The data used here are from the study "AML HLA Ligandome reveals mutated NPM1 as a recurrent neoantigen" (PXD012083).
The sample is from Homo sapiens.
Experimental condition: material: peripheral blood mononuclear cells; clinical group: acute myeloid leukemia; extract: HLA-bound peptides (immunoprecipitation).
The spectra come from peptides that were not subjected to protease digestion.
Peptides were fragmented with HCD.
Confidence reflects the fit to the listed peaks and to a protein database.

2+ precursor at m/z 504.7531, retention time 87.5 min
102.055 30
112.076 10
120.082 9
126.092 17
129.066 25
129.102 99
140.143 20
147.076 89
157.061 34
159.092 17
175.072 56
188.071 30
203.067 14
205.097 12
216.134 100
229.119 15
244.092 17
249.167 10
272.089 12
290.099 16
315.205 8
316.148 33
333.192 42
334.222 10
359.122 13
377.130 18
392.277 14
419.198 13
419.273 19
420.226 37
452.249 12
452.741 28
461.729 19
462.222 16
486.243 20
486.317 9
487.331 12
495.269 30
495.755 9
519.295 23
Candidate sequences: {"SSSDLVSKW": 0.99}
Modified residues: none; Formula: C44H69N11O16; Precursor mass error: -0.7 ppm; Explained intensity: 43%; Cleavages seen: 6 of 8; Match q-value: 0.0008; Protein: Vacuolar protein sorting-associated protein 4B (VPS4B, O75351); Measured neutral mass: 1007.492 Da; Order taken from the database: S3-D4
What each peak is:
ion	m/z
a(2)+	147.076
b(2)+	175.072
y(2)+	333.192
y(3)+	420.226
b(2)-H2O+	157.061
int. SDL	316.148
y(4)+	519.295
b(4)+	377.130
imm. W	159.092
b(3)-H2O+	244.092
int. SSD	290.099
b(4)-H2O+	359.122
int. SSD-H2O	272.089
y(1)+	205.097
precursor-H2O++	495.755
int. VSK	315.205